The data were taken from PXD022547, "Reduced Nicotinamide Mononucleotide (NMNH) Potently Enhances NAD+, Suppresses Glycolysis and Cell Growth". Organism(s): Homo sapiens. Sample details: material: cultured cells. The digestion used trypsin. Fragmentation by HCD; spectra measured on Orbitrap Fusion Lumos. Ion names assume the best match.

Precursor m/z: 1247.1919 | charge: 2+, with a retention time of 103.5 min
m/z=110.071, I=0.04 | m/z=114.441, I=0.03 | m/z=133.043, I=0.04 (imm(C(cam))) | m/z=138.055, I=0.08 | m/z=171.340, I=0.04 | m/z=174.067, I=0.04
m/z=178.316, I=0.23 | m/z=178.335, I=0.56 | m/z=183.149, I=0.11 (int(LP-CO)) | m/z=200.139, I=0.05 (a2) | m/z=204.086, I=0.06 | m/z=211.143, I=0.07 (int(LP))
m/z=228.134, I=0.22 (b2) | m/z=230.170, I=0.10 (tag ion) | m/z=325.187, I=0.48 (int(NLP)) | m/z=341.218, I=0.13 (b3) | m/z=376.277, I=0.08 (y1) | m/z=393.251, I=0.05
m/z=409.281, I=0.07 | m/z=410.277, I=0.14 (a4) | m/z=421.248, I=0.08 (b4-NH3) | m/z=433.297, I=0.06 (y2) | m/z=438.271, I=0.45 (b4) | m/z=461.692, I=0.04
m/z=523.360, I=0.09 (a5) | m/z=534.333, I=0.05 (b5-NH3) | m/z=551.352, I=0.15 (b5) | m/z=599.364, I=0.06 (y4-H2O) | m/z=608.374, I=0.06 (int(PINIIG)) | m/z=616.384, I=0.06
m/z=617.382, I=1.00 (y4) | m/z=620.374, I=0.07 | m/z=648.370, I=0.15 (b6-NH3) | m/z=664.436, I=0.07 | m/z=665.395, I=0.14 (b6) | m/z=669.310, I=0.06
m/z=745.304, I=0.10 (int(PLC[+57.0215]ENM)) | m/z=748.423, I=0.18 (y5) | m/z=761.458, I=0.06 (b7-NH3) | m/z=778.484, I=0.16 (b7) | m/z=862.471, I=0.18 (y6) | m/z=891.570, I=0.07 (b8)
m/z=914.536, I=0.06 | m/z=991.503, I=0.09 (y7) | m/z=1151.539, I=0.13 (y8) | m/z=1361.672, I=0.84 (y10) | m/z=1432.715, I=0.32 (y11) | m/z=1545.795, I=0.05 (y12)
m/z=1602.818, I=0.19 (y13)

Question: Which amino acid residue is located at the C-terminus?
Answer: Lysine, written K.

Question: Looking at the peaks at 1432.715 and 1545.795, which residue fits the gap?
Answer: A residue mass of 113.084, that of leucine or isoleucine (L/I), matches the observed gap of 113.080.

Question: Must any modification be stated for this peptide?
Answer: Yes. What should be reported: carbamidomethylation on C14 and a TMT 6/10/11-plex tag on K21.

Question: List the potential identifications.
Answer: LNLPINIIGLAPLC[+57.0215]ENMPSGK[+229.1629]
Confidence: 0.99

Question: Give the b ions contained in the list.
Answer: b2, b3, b4, b5, b6, b7 and b8.

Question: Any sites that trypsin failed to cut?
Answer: None present.